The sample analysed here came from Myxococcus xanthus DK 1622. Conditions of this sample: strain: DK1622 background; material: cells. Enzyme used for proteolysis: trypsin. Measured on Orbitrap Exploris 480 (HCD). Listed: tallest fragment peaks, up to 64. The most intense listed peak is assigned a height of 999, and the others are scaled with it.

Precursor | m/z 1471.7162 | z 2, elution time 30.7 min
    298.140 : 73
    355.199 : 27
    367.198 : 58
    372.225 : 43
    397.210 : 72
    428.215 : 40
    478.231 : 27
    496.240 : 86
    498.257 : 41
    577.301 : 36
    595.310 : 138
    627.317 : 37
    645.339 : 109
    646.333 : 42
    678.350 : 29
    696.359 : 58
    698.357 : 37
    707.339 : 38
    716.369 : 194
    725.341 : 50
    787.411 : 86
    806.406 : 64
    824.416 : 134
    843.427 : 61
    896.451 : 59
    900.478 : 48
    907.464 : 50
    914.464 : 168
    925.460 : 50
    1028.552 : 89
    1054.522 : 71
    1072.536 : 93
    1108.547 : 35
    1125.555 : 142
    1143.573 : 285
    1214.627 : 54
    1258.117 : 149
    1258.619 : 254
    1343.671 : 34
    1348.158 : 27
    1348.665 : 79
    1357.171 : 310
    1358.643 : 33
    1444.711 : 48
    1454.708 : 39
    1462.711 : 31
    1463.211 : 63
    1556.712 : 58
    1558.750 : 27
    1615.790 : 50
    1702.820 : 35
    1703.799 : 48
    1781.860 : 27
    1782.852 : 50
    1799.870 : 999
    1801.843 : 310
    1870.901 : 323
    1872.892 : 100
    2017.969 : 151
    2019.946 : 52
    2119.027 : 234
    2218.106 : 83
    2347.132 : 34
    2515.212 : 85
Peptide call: TQPTPAEVTFAPSGNTEADQLAAC(+57.02)LQPK (very high)
Molecular formula: C126H200N34O45S
Calculated mass: 2941.4128 Da
Bonds covered: 20 of 27
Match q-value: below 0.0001
Taxon: Myxococcus xanthus
Observed mass: 2941.418 Da
Residues the ladder does not order: T1-Q2, P3-T4, P5-A6, Q20-L21, C24-L25, Q26-K28
Peaks accounted for: int. PAE (298.140), y3-NH3 (355.199), int. PTPA (367.198), y3 (372.225), int. PAEV (397.210), b4 (428.215), int. PTPAE (496.240), int. PAEVT (498.257), int. PTPAEV (595.310), y5 (645.339), b7-H2O (707.339), y6 (716.369), b7 (725.341), y7 (787.411), b8-H2O (806.406), b8 (824.416), b9-H2O (907.464), b9 (925.460), y9 (1028.552), b10-H2O (1054.522), b10 (1072.536), b11-H2O (1125.555), b11 (1143.573), y11 (1214.627), y24(2+) (1258.117), y24(2+)+i (1258.619), y12 (1343.671), y26-H2O(2+) (1348.158), y26-NH3(2+) (1348.665), y26(2+) (1357.171), y13 (1444.711), precursor-H2O(2+) (1462.711), precursor-NH3(2+) (1463.211), y14 (1558.750), y15 (1615.790), y16 (1702.820), b18-H2O (1781.860), b18-NH3 (1782.852), b18 (1799.870), y18 (1870.901), y19 (2017.969), y20 (2119.027), y21 (2218.106), y22 (2347.132), y24 (2515.212)